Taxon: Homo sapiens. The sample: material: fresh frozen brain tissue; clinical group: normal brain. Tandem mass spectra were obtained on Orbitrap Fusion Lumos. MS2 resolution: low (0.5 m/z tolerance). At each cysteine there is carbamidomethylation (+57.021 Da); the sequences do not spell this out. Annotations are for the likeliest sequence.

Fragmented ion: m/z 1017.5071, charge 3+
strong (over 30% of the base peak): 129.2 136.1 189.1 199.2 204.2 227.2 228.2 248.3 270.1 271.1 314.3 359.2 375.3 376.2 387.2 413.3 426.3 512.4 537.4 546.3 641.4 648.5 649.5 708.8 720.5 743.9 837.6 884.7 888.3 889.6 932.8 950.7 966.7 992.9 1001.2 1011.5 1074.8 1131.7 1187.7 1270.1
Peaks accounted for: no assignments
Match: unassigned
Observed mass: 3049.499 Da